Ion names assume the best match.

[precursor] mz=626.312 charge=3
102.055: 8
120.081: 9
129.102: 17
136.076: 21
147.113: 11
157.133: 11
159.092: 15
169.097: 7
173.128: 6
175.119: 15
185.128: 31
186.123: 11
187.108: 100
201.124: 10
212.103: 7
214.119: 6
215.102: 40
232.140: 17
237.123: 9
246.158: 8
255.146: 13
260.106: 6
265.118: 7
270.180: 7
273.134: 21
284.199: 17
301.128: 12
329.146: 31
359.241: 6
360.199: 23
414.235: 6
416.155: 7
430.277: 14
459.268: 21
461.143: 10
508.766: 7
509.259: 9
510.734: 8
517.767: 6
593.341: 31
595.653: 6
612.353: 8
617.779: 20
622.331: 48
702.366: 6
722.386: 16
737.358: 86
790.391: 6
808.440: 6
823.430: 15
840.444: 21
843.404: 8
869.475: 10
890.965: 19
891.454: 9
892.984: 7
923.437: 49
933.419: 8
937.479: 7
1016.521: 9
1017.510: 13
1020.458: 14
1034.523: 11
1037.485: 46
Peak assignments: 102.055 = imm(E) | 136.076 = imm(Y) | 157.133 = a2 | 175.119 = y1 | 185.128 = b2 | 246.158 = y2 | 270.180 = AVV internal | 284.199 = b3 | 359.241 = y3 | 430.277 = y4 | 461.143 = C(cam)AND internal | 508.766 = y9-H2O 2+ | 509.259 = y9-NH3 2+ | 517.767 = y9 2+ | 593.341 = y5 | 722.386 = y6 | 823.430 = y7 | 843.404 = b8 | 923.437 = b9-NH3 | 937.479 = y8 | 1016.521 = y9-H2O | 1017.510 = y9-NH3 | 1034.523 = y9 | 1037.485 = b10-NH3
Proposed peptide: IAVVC(cam)ANDPNTEYAIAR (confident)
Calculated mass: 1875.9149 Da
Matched intensity: 35%
Backbone bonds with an ion: 11 of 16
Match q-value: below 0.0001
Observed mass: 1875.914 Da
Order taken from the database: I1-A2, V4-D8
Looks chimeric with: DVNWDYVQGR/2 at m/z 626.29, with 215.102 = b2 | 232.140 = y2 | 329.146 = b3 | 360.199 = y3 | 459.268 = y4 | 622.331 = y5 | 737.358 = y6

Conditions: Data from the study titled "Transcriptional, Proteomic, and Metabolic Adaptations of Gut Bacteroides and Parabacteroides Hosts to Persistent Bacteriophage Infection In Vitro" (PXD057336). Pellets and lyophilized supernatants were lysed in SDS/TEAB, reduced with DTT, alkylated with IAA and trypsin-digested on S-Trap columns. 1D nanoLC-MS/MS ran on a 75 cm C18 column with a 140 min gradient on an Orbitrap Exploris 480, top-15 DDA. Digest: trypsin. These are HCD spectra acquired on Orbitrap Exploris 480.